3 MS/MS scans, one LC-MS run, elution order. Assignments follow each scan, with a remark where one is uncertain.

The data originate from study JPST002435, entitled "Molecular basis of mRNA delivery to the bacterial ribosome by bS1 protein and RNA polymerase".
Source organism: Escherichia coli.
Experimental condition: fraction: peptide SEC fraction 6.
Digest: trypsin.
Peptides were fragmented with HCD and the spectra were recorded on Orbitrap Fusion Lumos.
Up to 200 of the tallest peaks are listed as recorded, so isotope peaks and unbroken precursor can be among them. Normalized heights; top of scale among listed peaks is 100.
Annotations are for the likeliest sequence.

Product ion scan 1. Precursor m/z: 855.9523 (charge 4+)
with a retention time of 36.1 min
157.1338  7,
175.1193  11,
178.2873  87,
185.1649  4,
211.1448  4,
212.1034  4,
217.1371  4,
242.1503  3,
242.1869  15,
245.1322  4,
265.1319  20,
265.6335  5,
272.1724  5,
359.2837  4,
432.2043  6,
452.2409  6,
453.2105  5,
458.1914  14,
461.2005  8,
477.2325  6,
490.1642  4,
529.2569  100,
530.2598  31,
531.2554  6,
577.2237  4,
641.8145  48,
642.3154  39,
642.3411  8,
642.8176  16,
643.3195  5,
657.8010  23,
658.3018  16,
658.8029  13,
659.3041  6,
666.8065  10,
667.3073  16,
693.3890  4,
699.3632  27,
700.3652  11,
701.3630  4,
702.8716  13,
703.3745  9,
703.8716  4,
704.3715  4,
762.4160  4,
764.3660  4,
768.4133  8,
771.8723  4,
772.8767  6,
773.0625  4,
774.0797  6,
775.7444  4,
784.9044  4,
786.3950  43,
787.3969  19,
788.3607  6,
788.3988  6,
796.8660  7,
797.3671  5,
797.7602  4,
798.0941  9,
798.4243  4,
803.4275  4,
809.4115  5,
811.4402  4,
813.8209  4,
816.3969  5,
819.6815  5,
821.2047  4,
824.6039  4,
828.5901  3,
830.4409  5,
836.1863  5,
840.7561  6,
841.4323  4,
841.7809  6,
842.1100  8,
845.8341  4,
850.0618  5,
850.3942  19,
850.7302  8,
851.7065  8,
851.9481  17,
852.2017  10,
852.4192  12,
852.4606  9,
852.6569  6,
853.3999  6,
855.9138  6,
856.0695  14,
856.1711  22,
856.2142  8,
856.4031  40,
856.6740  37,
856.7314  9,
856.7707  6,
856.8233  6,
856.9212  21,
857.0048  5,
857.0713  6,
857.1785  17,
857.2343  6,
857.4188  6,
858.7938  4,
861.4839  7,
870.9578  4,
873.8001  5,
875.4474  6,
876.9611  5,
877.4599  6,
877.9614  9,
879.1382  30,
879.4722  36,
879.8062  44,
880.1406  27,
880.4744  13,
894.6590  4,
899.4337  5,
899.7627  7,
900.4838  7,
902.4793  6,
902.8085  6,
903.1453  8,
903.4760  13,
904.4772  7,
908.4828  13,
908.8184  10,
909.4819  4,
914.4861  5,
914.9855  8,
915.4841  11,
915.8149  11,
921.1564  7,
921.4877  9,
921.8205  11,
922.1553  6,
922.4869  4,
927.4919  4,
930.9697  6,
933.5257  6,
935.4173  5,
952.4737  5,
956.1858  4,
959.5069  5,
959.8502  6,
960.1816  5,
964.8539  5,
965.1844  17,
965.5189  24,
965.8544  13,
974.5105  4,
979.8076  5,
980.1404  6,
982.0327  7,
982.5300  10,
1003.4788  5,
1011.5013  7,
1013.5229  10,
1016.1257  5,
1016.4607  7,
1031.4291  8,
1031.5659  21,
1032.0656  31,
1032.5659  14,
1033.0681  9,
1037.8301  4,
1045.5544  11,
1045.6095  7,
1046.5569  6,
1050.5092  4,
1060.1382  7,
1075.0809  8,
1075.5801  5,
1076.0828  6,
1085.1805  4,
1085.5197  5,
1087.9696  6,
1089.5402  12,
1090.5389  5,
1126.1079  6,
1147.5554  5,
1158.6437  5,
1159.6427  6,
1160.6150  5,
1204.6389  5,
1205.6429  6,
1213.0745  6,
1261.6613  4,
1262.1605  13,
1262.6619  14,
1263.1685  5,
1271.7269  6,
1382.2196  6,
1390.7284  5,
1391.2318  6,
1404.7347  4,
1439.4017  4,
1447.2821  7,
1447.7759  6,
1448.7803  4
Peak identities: 175.12 y(1), 265.13 y(4)(2+), 265.63 y(4)(2+) isotope, 432.20 y(3), 453.21 b(4), 529.26 y(4), 530.26 y(4) isotope, 642.34 y(5), 699.36 y(6), 700.37 y(6) isotope, 701.36 y(6) 2nd isotope, 702.87 b(13)(2+), 703.37 b(13)(2+) isotope, 703.87 b(13)(2+) 2nd isotope, 704.37 b(13)(2+) 3rd isotope, 762.42 b(7), 786.40 y(7), 787.40 y(7) isotope, 788.40 y(7) 2nd isotope, 803.43 b(23)(3+), 861.48 b(8), 876.96 b(16)(2+), 877.46 b(16)(2+) isotope, 877.96 b(16)(2+) 2nd isotope, 879.14 b(25)(3+), 879.47 b(25)(3+) isotope, 879.81 b(25)(3+) 2nd isotope, 880.14 b(25)(3+) 3rd isotope, 964.85 b(28)(3+), 982.03 b(18)(2+), 982.53 b(18)(2+) isotope, 1013.52 y(9), 1031.57 b(19)(2+), 1032.07 b(19)(2+) isotope, 1032.57 b(19)(2+) 2nd isotope, 1033.07 b(19)(2+) 3rd isotope, 1045.61 b(10), 1075.08 b(20)(2+), 1075.58 b(20)(2+) isotope, 1076.08 b(20)(2+) 2nd isotope, 1160.62 b(22)-NH3(2+), 1204.64 b(23)(2+), 1205.64 b(11), 1261.66 b(24)(2+), 1404.73 b(13)
Peptide matches:
#1 VTDHPLVVALC(+57.02)QAYGKPLVSTSANLSGLPPC(+57.02)R - almost certain

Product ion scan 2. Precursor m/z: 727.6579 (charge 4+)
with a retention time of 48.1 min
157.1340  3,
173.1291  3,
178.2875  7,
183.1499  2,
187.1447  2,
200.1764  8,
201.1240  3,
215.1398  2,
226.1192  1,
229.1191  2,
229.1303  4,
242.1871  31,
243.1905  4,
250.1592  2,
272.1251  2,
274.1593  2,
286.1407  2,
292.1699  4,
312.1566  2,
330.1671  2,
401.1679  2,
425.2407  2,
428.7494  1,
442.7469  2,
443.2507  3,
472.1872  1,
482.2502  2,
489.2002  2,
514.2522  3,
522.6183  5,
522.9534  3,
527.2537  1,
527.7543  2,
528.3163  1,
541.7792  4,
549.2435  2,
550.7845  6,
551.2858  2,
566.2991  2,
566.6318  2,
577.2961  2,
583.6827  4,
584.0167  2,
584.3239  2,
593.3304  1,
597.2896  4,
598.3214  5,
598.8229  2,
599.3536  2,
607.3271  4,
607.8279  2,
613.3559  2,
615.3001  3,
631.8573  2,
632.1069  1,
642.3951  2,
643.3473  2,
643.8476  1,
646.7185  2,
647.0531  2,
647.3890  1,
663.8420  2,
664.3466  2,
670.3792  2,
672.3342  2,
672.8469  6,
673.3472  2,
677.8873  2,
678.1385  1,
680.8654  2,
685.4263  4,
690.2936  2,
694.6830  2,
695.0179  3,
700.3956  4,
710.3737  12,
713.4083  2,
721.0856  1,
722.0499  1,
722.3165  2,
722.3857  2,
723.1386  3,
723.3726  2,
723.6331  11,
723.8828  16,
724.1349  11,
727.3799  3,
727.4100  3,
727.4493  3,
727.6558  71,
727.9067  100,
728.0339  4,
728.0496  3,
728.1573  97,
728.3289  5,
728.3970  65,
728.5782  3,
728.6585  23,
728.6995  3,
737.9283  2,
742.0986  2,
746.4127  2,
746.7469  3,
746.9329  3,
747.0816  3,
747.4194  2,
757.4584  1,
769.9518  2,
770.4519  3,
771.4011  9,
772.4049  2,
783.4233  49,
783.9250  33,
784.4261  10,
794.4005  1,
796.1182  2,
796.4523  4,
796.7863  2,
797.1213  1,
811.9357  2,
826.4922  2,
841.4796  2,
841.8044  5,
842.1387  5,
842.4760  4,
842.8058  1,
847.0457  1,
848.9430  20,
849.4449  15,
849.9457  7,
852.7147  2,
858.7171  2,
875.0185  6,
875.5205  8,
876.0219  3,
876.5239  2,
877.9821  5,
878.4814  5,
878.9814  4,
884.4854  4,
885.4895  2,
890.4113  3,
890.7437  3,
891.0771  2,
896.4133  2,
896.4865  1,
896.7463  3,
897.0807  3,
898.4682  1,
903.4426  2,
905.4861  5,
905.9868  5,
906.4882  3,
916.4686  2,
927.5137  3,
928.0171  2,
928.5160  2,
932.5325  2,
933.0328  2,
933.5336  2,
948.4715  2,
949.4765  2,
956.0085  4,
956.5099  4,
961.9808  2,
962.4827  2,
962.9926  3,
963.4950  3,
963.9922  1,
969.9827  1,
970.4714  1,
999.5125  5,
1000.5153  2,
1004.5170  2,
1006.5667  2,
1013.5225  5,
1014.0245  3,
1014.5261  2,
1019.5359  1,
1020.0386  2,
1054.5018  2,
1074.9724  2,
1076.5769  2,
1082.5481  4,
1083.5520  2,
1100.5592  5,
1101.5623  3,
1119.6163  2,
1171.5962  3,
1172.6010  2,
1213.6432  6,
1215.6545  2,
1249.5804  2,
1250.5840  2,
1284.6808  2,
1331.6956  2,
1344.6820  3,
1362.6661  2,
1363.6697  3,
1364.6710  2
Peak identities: 272.13 b(3), 528.32 y(5), 566.30 b(15)(3+), 566.63 b(15)(3+) isotope, 646.72 y(17)(3+), 647.05 y(17)(3+) isotope, 647.39 y(17)(3+) 2nd isotope, 727.66 precursor(4+), 727.91 precursor(4+) isotope, 728.16 precursor(4+) 2nd isotope, 757.46 y(7), 796.12 y(21)(3+), 796.45 y(21)(3+) isotope, 796.79 y(21)(3+) 2nd isotope, 797.12 y(21)(3+) 3rd isotope, 841.80 y(22)(3+), 842.14 y(22)(3+) isotope, 842.48 y(22)(3+) 2nd isotope, 842.81 y(22)(3+) 3rd isotope, 848.94 b(15)(2+), 849.44 b(15)(2+) isotope, 849.95 b(15)(2+) 2nd isotope, 898.47 b(16)(2+), 962.99 b(17)(2+), 963.50 b(17)(2+) isotope, 963.99 b(17)(2+) 2nd isotope, 970.47 b(9), 1019.54 b(18)(2+), 1020.04 b(18)(2+) isotope
Peptide matches:
#1 AEAIHYIGDLVQRTEVELLKTPNLGK - about even

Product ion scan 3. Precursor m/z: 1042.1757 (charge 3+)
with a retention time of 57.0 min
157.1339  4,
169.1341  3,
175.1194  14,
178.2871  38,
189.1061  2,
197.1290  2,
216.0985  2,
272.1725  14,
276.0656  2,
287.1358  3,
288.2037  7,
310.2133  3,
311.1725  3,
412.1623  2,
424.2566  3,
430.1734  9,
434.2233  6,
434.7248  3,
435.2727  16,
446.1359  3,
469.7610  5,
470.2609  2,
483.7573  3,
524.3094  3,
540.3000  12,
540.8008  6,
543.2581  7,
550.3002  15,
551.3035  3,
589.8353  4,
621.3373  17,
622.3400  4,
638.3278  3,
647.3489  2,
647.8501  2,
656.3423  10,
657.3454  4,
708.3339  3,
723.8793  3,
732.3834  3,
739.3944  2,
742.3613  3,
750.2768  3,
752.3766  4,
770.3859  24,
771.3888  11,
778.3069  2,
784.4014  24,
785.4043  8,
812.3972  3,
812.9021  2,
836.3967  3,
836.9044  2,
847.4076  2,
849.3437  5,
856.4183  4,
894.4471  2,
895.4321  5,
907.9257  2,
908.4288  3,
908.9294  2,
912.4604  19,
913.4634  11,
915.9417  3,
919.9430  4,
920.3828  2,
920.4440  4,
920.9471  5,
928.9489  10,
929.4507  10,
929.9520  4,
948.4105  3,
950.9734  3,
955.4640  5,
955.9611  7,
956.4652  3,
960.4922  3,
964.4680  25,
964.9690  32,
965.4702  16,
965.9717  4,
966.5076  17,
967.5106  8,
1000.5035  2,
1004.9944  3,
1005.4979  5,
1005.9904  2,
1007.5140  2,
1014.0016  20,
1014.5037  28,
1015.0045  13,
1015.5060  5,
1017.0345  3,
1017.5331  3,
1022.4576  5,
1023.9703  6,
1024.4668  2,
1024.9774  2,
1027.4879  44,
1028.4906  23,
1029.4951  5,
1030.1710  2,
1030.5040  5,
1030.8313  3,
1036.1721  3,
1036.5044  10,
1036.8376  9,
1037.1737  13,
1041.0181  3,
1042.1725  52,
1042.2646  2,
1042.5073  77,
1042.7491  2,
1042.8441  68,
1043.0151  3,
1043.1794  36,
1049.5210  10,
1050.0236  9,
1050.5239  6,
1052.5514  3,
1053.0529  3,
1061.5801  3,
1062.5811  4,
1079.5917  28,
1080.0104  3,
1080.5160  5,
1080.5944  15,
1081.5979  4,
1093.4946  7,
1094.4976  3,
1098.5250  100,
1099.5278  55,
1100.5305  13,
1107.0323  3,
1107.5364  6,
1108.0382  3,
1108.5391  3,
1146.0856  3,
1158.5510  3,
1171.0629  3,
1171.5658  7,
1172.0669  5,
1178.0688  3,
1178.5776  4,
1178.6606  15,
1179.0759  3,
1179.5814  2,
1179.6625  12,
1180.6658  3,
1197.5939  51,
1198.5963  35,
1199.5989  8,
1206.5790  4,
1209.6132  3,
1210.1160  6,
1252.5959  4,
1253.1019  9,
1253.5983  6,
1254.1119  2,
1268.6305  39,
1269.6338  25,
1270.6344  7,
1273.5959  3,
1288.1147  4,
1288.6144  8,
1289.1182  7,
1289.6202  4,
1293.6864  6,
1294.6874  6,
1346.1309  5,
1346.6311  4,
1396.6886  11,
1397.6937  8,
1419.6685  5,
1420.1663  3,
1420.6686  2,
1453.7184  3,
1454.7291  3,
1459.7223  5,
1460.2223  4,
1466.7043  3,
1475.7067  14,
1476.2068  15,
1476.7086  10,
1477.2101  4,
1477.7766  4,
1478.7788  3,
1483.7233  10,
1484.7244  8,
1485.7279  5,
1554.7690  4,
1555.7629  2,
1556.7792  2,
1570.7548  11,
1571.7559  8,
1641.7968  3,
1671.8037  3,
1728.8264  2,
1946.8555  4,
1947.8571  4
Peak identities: 169.13 int. PV-CO, 175.12 y(1), 197.13 int. PV, 216.10 int. SQ, 276.07 int. DC(+57.02), 287.14 int. SQA, 288.20 y(2), 310.21 int. PVI, 311.17 y(5)(2+), 412.16 b(3)-H2O, 424.26 int. LNPV, 430.17 b(3), 434.22 b(7)(2+), 434.72 b(7)(2+) isotope, 435.27 y(3), 483.76 b(8)(2+), 524.31 int. PVIVD, 540.30 b(9)(2+), 540.80 b(9)(2+) isotope, 543.26 b(4), 550.30 y(4), 551.30 y(4) isotope, 589.84 b(10)(2+), 621.34 y(5), 622.34 y(5) isotope, 638.33 b(5)-H2O, 647.35 b(11)(2+), 647.85 b(11)(2+) isotope, 656.34 b(5), 657.35 b(5) isotope, 742.36 y(13)(2+), 752.38 b(6)-H2O, 770.39 b(6), 771.39 b(6) isotope, 784.40 y(6), 785.40 y(6) isotope, 812.40 b(14)-H2O(2+), 812.90 b(14)-H2O(2+) isotope, 894.45 y(7)-H2O, 895.43 y(7)-NH3, 912.46 y(7), 913.46 y(7) isotope, 919.94 b(16)-H2O(2+), 920.44 b(16)-H2O(2+) isotope, 920.95 b(16)-H2O(2+) 2nd isotope, 928.95 b(16)(2+), 929.45 b(16)(2+) isotope, 929.95 b(16)(2+) 2nd isotope, 955.46 b(17)-H2O(2+), 955.96 b(17)-NH3(2+), 956.47 b(17)-NH3(2+) isotope, 964.47 b(17)(2+), 964.97 b(17)(2+) isotope, 965.47 b(17)(2+) 2nd isotope, 965.97 b(17)(2+) 3rd isotope, 966.51 b(8), 967.51 b(8) isotope, 1004.99 b(18)-H2O(2+), 1005.50 b(18)-NH3(2+), 1014.00 b(18)(2+), 1014.50 b(18)(2+) isotope, 1015.00 b(18)(2+) 2nd isotope, 1015.51 b(18)(2+) 3rd isotope, 1027.49 y(8), 1028.49 y(8) isotope, 1029.50 y(8) 2nd isotope, 1030.50 y(8) 3rd isotope, 1036.17 precursor-H2O(3+), 1036.50 precursor-NH3(3+), 1036.84 precursor-NH3(3+) isotope, 1037.17 precursor-NH3(3+) 2nd isotope, 1042.17 precursor(3+), 1042.51 precursor(3+) isotope, 1042.84 precursor(3+) 2nd isotope, 1043.18 precursor(3+) 3rd isotope, 1049.52 b(19)(2+), 1050.02 b(19)(2+) isotope, 1050.52 b(19)(2+) 2nd isotope, 1061.58 b(9)-H2O, 1062.58 b(9)-H2O isotope, 1079.59 b(9), 1080.01 y(19)(2+), 1080.52 y(9)-H2O, 1080.59 b(9) isotope, 1081.60 b(9) 2nd isotope, 1098.53 y(9), 1099.53 y(9) isotope, 1100.53 y(9) 2nd isotope, 1107.03 b(20)(2+), 1107.54 b(20)(2+) isotope, 1108.04 b(20)(2+) 2nd isotope, 1108.54 b(20)(2+) 3rd isotope, 1171.06 b(21)(2+), 1178.07 y(21)(2+), 1178.58 y(21)(2+) isotope, 1178.66 b(10), 1179.08 y(21)(2+) 2nd isotope, 1179.58 y(21)(2+) 3rd isotope, 1179.66 b(10) isotope, 1180.67 b(10) 2nd isotope, 1197.59 y(10), 1198.60 y(10) isotope, 1199.60 y(10) 2nd isotope, 1252.60 b(22)(2+), 1253.10 b(22)(2+) isotope, 1253.60 b(22)(2+) 2nd isotope, 1268.63 y(11), 1269.63 y(11) isotope, 1270.63 y(11) 2nd isotope, 1288.11 b(23)(2+), 1288.61 b(23)(2+) isotope, 1289.12 b(23)(2+) 2nd isotope, 1289.62 b(23)(2+) 3rd isotope, 1293.69 b(11), 1294.69 b(11) isotope, 1396.69 y(12), 1397.69 y(12) isotope, 1453.72 b(12), 1454.73 b(12) isotope, 1466.70 y(13)-NH3, 1475.71 b(26)(2+), 1476.21 b(26)(2+) isotope, 1476.71 b(26)(2+) 2nd isotope, 1477.21 b(26)(2+) 3rd isotope, 1483.72 y(13), 1484.72 y(13) isotope, 1485.73 y(13) 2nd isotope, 1554.77 b(13), 1555.76 b(13) isotope, 1556.78 b(13) 2nd isotope, 1570.75 y(14), 1571.76 y(14) isotope, 1641.80 b(14), 1671.80 y(15), 1728.83 b(15), 1946.86 y(17), 1947.86 y(17) isotope
Peptide matches:
#1 EYHLLNPVIVDC(+57.02)TSSQAVADQYADFLR - almost certain
Probable co-eluting peptide: IVMPPKPDENTAALWQQLADAQSSFDPR/3 at m/z 1042.52, with 272.17 y(2), 708.33 y(6), 836.40 y(7), 1022.46 y(9), 1093.49 y(10), 1206.58 y(11), 1477.78 b(14)